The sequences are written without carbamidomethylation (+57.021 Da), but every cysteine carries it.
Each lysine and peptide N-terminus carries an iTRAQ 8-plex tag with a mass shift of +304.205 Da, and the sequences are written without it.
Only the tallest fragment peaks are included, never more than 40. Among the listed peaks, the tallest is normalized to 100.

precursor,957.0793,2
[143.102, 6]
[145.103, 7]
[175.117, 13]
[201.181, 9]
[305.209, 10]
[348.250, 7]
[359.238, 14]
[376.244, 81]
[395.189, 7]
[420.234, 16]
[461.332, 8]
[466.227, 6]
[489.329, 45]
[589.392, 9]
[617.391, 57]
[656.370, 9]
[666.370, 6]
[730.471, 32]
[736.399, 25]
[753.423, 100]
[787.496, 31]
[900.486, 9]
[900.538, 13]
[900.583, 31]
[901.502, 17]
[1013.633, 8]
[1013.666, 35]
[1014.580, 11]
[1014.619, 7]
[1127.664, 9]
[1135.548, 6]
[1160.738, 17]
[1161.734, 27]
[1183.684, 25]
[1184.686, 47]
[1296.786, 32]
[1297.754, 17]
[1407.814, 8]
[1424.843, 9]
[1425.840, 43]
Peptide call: ALQLGLLFPPAEALR (confidence 99%)
Modified residues: only the fixed ones
Formula: C83[13C]7H149N22[15N]O22
Calculated monoisotopic mass: 1912.1453 Da
Mass error: -0.6 ppm
Backbone bonds with an ion: 11 of 14
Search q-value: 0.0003
Source protein: Enoyl-CoA delta isomerase 1 (ECI1, A0ABI7WFY7)
Position in protein: 335-349
Order taken from the database: P10-E12, A13-L14
Fragment matches: {"175.12": "y1", "305.21": "intact tag", "348.25": "a1", "359.24": "y3", "376.24": "b1", "395.19": "int. PPAE", "461.33": "a2", "466.23": "int. PPAEA", "489.33": "b2", "589.39": "a3", "617.39": "b3", "656.37": "y6", "730.47": "b4", "736.40": "y7-17", "753.42": "y7", "787.50": "b5", "900.49": "y8", "900.58": "b6", "1013.67": "b7", "1160.74": "b8", "1183.68": "y11", "1296.79": "y12", "1407.81": "y13-17", "1424.84": "y13"}

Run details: The sample comes from Felis catus. Proteins were cut into peptides with trypsin. For these measurements the instrument was TripleTOF 5600.